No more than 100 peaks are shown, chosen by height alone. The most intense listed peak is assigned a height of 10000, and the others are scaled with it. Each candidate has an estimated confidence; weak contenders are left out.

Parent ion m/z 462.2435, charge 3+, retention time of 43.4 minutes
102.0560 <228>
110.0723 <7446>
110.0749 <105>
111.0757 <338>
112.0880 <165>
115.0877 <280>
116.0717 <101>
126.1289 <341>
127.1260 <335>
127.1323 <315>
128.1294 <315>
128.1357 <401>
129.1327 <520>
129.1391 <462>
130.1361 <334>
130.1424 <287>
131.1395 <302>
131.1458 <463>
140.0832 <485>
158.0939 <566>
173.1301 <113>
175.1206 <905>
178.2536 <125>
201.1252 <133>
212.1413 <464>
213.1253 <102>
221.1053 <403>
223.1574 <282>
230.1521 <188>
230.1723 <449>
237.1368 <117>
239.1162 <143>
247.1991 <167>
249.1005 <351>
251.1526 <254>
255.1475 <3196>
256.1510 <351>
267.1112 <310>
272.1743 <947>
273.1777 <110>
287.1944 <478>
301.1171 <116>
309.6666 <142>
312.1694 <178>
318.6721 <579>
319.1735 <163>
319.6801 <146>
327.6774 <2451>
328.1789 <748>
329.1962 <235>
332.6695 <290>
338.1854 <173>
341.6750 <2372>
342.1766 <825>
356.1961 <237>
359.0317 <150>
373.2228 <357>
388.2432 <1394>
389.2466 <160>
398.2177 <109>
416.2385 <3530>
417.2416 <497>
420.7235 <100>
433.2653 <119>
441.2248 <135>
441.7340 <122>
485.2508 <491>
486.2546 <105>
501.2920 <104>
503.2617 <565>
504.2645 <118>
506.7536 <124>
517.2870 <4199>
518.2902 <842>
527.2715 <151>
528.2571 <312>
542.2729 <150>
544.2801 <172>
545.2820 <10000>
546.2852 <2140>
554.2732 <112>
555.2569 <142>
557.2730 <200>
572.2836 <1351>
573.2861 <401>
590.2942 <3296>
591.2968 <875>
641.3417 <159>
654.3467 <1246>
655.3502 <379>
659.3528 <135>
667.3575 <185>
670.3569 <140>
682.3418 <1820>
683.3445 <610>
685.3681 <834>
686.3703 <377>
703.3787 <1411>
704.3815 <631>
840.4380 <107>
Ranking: none found

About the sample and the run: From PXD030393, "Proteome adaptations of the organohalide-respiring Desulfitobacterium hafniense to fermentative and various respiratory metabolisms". Biological source: Desulfitobacterium hafniense DCB-2. The sample: strain: DCB-2; material: cells; extract: OFF-Gel peptide fraction; fraction: 05. Digestion of the proteins employed trypsin. Fragmentation was carried out by HCD, with Orbitrap Fusion Lumos as the instrument.